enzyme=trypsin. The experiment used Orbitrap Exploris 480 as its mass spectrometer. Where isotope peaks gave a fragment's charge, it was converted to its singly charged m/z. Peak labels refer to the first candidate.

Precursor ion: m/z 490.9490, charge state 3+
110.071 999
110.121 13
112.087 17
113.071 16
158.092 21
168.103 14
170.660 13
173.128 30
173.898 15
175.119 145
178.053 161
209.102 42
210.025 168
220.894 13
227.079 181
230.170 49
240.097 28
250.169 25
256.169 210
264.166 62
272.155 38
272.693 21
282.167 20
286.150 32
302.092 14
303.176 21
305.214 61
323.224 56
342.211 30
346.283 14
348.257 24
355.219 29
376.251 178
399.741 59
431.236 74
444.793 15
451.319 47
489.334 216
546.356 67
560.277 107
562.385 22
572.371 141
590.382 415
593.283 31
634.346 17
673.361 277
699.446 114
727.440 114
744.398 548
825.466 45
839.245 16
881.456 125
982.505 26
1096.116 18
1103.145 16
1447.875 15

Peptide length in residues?
A total of 10 residues.

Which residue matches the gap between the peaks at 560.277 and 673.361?
A residue mass of 113.084, that of leucine or isoleucine (L/I), matches the observed gap of 113.084.

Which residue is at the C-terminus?
Arginine (R)

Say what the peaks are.
H immonium	110.07
R-NH3 immonium	112.09
y1-NH3	158.09
y1	175.12
internal HA	209.10
y2-NH3	286.15
y2	303.18
cleaved tag	305.21
a1	348.26
b4-H2O²⁺	355.22
b1	376.25
b5²⁺	399.74
y3	431.24
b2	489.33
y4	560.28
a3	562.39
b3-H2O	572.37
b3	590.38
y5	673.36
a4	699.45
b4	727.44
y6	744.40
y7	881.46
y8	982.51

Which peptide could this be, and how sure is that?
1. (+304.21)-ALTHALEQQR | 99%

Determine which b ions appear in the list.
b1, b2, b3, b4 and b5.

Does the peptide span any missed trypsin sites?
No, none.